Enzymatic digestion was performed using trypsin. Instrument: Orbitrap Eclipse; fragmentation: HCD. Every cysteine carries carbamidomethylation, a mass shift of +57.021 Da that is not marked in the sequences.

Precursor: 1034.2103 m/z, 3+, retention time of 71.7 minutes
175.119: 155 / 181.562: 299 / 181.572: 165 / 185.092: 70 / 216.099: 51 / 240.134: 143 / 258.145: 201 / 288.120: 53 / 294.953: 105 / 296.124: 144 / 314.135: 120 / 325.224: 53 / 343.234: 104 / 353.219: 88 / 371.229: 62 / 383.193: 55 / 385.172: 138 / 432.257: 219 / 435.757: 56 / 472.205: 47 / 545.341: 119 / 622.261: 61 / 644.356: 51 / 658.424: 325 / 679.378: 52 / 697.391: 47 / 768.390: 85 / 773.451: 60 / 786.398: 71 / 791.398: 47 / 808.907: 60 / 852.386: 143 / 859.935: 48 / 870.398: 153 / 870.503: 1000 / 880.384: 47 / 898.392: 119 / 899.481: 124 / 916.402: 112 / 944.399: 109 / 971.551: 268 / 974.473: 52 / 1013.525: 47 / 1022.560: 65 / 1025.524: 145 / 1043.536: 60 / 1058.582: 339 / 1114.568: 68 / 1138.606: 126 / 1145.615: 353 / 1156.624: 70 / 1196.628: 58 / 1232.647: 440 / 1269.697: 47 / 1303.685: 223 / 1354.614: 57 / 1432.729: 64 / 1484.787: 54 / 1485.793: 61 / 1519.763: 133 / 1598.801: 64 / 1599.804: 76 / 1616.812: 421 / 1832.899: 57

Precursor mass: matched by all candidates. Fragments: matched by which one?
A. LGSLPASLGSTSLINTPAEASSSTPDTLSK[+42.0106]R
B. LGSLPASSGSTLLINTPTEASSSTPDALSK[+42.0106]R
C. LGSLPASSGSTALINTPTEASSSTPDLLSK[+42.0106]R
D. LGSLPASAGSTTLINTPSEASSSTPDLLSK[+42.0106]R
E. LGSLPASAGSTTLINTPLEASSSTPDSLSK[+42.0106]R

LGSLPASAGSTTLINTPSEASSSTPDLLSK[+42.0106]R, listed as D. The b and y ions that match come to 5 for A, 5 for B, 15 for C, 23 for D and 13 for E.

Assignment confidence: 99%
Fragment ions:
mz,ion
870.503,y7
1232.647,y11
1616.812,y15
1145.615,y10
1058.582,y9
658.424,y5
971.551,y8
1303.685,y12
432.257,y3
258.145,b3
175.119,y1
1025.524,b12-H2O
296.124,int. PSE-H2O
240.134,b3-H2O
385.172,int. PSEA
1519.763,y14
1138.606,b13-H2O
314.135,int. PSE
545.341,y4
343.234,a4
353.219,b4-H2O
1599.804,y15-H2O isotope
185.092,int. PS
1156.624,b13
1432.729,y13
1598.801,y15-H2O
371.229,b4
1485.793,b16 isotope
808.907,y15²⁺
773.451,y6
1043.536,b12
435.757,y7²⁺
1484.787,b16
288.120,int. SEA
679.378,b8-H2O
216.099,int. NT
472.205,int. PSEAS
697.391,b8
1269.697,b14